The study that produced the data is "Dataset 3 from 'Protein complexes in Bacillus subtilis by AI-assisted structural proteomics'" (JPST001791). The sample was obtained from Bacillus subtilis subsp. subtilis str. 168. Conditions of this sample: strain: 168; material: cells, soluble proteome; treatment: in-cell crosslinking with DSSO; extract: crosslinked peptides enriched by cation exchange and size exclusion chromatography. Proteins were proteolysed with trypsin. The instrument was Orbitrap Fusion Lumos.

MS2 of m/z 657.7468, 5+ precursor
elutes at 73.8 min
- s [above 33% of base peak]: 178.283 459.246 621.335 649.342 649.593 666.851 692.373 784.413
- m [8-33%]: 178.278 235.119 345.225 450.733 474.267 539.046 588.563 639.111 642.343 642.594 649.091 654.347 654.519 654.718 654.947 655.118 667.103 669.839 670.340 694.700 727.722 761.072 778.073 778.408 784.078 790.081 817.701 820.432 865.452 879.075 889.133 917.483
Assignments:
459.246 y8++
621.335 y5+
692.373 y6+
670.340 b12++ iso1
669.839 b12++
474.267 y4+
761.072 b20+++
917.483 y8+
790.081 b21+++
820.432 y7+
654.347 parent-NH3^5
345.225 y3+
450.733 y8-NH3++
Rank 1: HGEGKPDLLYIDLHLIHEVTSPQAFEGLR (prob. 90%)
Modifications: none; Molecular formula: C149H230N40O44; Mass error: -0.4 ppm; Explained intensity: 39%; Bond coverage: 8 of 28; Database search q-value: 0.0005; From protein: 3-isopropylmalate dehydratase large subunit (leuC, P80858); Protein positions: 18-46; Stretches of unproven order: H1-D12, L13-T20, G27-R29